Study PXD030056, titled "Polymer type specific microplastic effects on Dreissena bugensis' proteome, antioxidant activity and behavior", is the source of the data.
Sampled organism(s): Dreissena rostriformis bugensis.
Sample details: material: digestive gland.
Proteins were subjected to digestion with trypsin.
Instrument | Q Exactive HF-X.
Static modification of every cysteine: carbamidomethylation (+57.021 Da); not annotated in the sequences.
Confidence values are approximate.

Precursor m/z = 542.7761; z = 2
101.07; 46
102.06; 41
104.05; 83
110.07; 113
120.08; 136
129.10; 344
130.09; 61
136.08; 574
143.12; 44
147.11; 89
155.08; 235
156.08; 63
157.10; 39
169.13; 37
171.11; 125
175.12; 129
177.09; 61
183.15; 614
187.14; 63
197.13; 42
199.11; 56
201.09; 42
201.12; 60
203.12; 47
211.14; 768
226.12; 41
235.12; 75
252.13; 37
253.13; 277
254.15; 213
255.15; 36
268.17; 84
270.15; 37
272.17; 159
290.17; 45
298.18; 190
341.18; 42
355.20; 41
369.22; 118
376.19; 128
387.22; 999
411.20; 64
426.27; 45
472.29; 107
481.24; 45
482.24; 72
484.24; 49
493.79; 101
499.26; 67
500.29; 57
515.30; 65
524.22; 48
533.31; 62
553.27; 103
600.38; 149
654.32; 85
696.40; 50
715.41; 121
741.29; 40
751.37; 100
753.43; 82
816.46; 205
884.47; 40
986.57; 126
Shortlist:
1) IGYPTAASAPH, probability 0.99
Elemental formula: C49H73N13O15
Error: +2.5 ppm
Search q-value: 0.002
Termini: one end was not made by the enzyme
Assigned peaks:
101.07; 46 "?"
102.06; 41 "?"
104.05; 83 "?"
110.07; 113 "immonium H"
120.08; 136 "?"
129.10; 344 "?"
130.09; 61 "?"
136.08; 574 "immonium Y"
143.12; 44 "a2"
147.11; 89 "?"
155.08; 235 "?"
156.08; 63 "y1"
157.10; 39 "?"
169.13; 37 "?"
171.11; 125 "b2"
175.12; 129 "?"
177.09; 61 "?"
183.15; 614 "?"
187.14; 63 "?"
197.13; 42 "?"
199.11; 56 "?"
201.09; 42 "?"
201.12; 60 "?"
203.12; 47 "?"
211.14; 768 "?"
226.12; 41 "?"
235.12; 75 "y2-H2O"
252.13; 37 "int(PTA-H2O)"
253.13; 277 "y2"
254.15; 213 "?"
255.15; 36 "?"
268.17; 84 "?"
270.15; 37 "int(PTA)"
272.17; 159 "?"
290.17; 45 "?"
298.18; 190 "?"
341.18; 42 "int(PTAA)"
355.20; 41 "?"
369.22; 118 "?"
376.19; 128 "y8^2"
387.22; 999 "?"
411.20; 64 "y4"
426.27; 45 "?"
472.29; 107 "?"
481.24; 45 "?"
482.24; 72 "y5"
484.24; 49 "?"
493.79; 101 "?"
499.26; 67 "?"
500.29; 57 "?"
515.30; 65 "?"
524.22; 48 "?"
533.31; 62 "?"
553.27; 103 "y6"
600.38; 149 "?"
654.32; 85 "y7"
696.40; 50 "?"
715.41; 121 "?"
741.29; 40 "?"
751.37; 100 "y8"
753.43; 82 "?"
816.46; 205 "?"
884.47; 40 "?"
986.57; 126 "?"